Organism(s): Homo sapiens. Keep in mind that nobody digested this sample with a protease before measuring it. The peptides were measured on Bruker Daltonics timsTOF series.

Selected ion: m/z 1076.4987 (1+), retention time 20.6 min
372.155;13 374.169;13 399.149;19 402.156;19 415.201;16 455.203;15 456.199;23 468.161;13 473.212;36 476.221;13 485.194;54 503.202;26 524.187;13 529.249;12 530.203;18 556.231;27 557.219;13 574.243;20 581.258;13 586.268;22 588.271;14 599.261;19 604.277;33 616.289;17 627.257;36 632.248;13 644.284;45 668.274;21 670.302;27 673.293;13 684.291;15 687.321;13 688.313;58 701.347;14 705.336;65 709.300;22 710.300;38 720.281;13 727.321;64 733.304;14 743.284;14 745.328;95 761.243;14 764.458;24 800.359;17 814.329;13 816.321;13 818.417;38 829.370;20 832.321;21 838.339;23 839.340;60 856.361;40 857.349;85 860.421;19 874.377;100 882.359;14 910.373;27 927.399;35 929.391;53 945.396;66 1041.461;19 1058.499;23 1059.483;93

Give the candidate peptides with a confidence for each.
1) EEITGNTEAL [99%]

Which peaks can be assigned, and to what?
y6 604.277, y7 705.336, y8 818.417, b4 473.212, b6 644.284, b7 745.328, b8 874.377, b9 945.396, y5-H2O 529.249, y6-H2O 586.268, y7-H2O 687.321, y7-NH3 688.313, b6-NH3 627.257, b7-H2O 727.321, b8-H2O 856.361, b8-NH3 857.349, b9-H2O 927.399, a6 616.289, precursor-H2O 1058.499, precursor-NH3 1059.483, internal TGNT 374.169, internal GNTE 402.156

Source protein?
Alpha-parvin (PARVA, Q9NVD7), residues 232 to 241.